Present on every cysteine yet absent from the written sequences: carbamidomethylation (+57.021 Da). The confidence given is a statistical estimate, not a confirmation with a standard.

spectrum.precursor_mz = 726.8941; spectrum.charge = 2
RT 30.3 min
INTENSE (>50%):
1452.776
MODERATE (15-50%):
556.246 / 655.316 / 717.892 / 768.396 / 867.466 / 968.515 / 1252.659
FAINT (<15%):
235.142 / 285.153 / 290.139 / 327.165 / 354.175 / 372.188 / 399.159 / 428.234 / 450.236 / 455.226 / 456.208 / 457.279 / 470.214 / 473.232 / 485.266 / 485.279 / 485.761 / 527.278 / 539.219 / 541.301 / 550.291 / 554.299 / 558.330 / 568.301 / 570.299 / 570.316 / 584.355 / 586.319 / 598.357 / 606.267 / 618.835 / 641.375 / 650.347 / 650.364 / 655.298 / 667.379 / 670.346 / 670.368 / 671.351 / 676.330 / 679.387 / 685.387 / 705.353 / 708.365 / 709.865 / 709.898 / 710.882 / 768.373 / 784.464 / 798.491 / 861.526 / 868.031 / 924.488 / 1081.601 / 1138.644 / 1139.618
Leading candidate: LSNGLTVIVHEDR
Confidence in the match: very high, 99%
Molecular formula: C62H105N19O21
Mass error: +0.3 ppm
Bond coverage: 8 of 12
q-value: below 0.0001
Species: Caulobacter vibrioides
Measured neutral mass: 1451.774 Da
Order taken from the database: N3-G4, H10-R13
Interpreted peaks: {"1452.776": "precursor", "968.515": "y8", "556.246": "y4", "655.316": "y5", "867.466": "y7", "768.396": "y6", "717.892": "precursor-H2O 2+", "1252.659": "y11", "285.153": "int NGL", "667.379": "b7-H2O", "354.175": "b4-H2O", "568.301": "b6-H2O", "372.188": "b4", "1081.601": "y9", "670.346": "y12 2+", "685.387": "b7", "457.279": "a5", "586.319": "b6", "539.219": "y4-NH3", "485.266": "b5", "541.301": "y9 2+"}

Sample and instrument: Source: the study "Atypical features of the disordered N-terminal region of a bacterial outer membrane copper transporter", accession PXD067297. The sample is from Caulobacter vibrioides NA1000. For digestion, trypsin was used. The experiment used timsTOF Pro as its mass spectrometer.